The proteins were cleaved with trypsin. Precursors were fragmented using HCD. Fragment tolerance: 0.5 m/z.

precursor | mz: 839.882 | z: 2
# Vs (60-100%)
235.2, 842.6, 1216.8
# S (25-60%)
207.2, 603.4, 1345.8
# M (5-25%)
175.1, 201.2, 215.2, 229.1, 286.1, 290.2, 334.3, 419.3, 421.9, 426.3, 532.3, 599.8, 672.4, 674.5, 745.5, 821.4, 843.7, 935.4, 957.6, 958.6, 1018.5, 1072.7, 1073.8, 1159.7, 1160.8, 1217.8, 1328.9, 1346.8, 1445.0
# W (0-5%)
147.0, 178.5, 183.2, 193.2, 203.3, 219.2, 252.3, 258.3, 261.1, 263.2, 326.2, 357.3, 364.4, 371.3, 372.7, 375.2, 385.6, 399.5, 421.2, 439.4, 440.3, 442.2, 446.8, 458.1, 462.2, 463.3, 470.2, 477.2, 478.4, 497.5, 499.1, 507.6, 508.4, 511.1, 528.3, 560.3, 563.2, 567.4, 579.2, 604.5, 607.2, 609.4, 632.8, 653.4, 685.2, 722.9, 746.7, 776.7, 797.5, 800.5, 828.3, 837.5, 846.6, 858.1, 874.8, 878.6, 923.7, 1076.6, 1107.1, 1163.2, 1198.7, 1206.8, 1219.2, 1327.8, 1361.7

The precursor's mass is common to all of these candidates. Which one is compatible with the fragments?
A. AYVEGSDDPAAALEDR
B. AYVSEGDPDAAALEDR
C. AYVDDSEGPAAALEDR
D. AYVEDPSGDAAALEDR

The answer is AYVEGSDDPAAALEDR, option A. b and y ions that find a matching peak: 22 for A, 17 for B, 16 for C and 15 for D.

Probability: 99%
Matched peaks: y1 (175.1) | a2 (207.2) | b2 (235.2) | y2 (290.2) | b3 (334.3) | y3 (419.3) | y4 (532.3) | y5 (603.4) | y5 isotope (604.5) | y6 (674.5) | y7 (745.5) | y7 isotope (746.7) | b8 (837.5) | y8 (842.6) | y8 isotope (843.7) | y9 (957.6) | y9 isotope (958.6) | y10 (1072.7) | y10 isotope (1073.8) | b11 (1076.6) | y11 (1159.7) | y11 isotope (1160.8) | y12-H2O (1198.7) | y12 (1216.8) | y12 isotope (1217.8) | y13-H2O (1327.8) | y13 (1345.8) | y13 isotope (1346.8)